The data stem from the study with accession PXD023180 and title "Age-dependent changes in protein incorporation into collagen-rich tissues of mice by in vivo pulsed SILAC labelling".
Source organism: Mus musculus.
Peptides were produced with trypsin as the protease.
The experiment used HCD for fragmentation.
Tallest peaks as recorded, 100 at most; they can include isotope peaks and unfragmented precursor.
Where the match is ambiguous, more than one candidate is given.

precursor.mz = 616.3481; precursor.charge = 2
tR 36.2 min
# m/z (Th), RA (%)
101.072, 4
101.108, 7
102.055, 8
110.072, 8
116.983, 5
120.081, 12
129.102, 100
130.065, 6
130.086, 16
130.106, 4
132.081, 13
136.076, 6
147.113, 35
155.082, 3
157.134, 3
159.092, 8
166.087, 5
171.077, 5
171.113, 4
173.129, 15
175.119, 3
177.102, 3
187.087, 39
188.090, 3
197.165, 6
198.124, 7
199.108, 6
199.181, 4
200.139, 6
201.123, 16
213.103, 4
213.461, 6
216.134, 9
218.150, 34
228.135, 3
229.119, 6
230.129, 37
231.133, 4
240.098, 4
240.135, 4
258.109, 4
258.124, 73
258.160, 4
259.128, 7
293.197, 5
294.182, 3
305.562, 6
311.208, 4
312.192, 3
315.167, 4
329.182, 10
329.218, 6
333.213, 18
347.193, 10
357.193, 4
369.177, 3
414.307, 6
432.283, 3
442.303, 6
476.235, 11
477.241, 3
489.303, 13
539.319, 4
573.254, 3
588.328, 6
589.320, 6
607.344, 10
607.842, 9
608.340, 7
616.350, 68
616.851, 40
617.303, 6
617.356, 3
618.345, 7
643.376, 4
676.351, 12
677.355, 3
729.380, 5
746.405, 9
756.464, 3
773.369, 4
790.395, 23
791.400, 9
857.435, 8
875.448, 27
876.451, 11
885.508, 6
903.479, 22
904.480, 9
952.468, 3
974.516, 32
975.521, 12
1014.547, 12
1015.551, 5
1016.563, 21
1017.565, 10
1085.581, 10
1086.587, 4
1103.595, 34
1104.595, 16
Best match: KSLLNSLEEAK (confident)
Calculated mass: 1230.6820 Da; Bonds covered: 10 of 10; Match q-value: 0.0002; Source protein: Clusterin (Clu, Q06890); Organism: Mus musculus; Residues whose order the peaks leave open: none
Marked peaks: a1 = 101.108 | E immonium = 102.055 | y1-H2O = 129.102 | y1-NH3 = 130.086 | y1-H2O M+1 = 130.106 | y1 = 147.113 | b2-H2O = 198.124 | b2-NH3 = 199.108 | y2-H2O = 200.139 | y2-NH3 = 201.123 | b2 = 216.134 | y2 = 218.150 | b3-H2O = 311.208 | b3-NH3 = 312.192 | internal LNS = 315.167 | y3-H2O = 329.182 | b3 = 329.218 | y3 = 347.193 | a4 = 414.307 | b4 = 442.303 | y4 = 476.235 | y4 M+1 = 477.241 | b5-NH3 = 539.319 | y5 = 589.320 | precursor-H2O++ = 607.344 | precursor-H2O++ M+1 = 607.842 | precursor-H2O++ M+2 = 608.340 | precursor++ = 616.350 | precursor++ M+1 = 616.851 | precursor++ M+2 = 617.356 | b6 = 643.376 | y6 = 676.351 | y6 M+1 = 677.355 | b7 = 756.464 | y7-NH3 = 773.369 | y7 = 790.395 | y7 M+1 = 791.400 | b8 = 885.508 | y8 = 903.479 | y8 M+1 = 904.480 | b9 = 1014.547 | b9 M+1 = 1015.551 | y9 = 1016.563 | y9 M+1 = 1017.565 | b10 = 1085.581 | b10 M+1 = 1086.587 | y10 = 1103.595 | y10 M+1 = 1104.595